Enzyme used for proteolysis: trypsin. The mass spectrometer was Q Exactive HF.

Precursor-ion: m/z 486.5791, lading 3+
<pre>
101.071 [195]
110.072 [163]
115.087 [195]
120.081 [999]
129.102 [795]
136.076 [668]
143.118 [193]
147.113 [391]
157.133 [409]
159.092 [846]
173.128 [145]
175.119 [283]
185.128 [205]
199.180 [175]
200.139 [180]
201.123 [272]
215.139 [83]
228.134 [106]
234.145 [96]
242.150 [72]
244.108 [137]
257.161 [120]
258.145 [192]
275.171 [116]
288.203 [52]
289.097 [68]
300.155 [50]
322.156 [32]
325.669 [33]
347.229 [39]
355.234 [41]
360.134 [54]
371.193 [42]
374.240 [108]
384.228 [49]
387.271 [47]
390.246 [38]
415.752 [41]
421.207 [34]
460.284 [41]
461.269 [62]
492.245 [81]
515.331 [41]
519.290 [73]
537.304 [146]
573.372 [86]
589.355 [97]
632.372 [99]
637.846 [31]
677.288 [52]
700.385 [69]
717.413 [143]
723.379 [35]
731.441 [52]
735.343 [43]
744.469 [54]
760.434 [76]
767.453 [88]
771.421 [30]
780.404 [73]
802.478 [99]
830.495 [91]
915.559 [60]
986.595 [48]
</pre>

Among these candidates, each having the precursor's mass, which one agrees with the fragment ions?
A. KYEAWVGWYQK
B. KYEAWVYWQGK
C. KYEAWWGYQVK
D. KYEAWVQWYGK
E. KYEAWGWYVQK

KYEAWGWYVQK, option E. b and y ions matched: 5 for A, 4 for B, 6 for C, 4 for D and 9 for E.

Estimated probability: 99%
Peak identities: y1 = 147.113; y2 = 275.171; y3 = 374.240; y4 = 537.304; y5 = 723.379; y6 = 780.404; b3 = 421.207; b4 = 492.245; b6 = 735.343; y1-H2O = 129.102; y2-H2O = 257.161; y2-NH3 = 258.145; y4-H2O = 519.290; immonium Q = 101.071; immonium Y = 136.076; immonium W = 159.092